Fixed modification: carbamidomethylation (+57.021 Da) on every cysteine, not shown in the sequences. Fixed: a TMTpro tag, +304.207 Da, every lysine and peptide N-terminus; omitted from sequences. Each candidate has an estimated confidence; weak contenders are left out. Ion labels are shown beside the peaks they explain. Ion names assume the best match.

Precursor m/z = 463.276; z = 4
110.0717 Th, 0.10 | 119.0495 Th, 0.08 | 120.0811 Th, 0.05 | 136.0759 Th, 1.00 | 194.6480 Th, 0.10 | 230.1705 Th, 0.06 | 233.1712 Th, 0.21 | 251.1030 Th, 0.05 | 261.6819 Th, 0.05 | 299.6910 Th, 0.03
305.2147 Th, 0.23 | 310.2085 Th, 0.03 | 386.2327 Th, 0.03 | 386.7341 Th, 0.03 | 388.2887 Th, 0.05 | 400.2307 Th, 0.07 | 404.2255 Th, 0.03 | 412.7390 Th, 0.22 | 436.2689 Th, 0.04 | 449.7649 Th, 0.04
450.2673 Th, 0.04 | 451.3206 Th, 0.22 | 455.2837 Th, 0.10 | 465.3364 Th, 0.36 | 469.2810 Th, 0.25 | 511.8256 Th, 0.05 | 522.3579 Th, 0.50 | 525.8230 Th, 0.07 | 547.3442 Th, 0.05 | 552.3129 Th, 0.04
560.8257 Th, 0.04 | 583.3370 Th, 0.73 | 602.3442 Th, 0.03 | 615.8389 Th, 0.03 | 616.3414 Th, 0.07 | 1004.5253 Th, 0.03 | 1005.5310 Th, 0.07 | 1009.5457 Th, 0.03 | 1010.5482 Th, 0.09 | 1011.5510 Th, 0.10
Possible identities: no confident match

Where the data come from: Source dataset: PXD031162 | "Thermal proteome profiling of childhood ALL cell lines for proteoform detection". Source species: Homo sapiens. Enzymatic digestion was performed using trypsin. Instrument used: Q Exactive HF. Fragmentation used: HCD.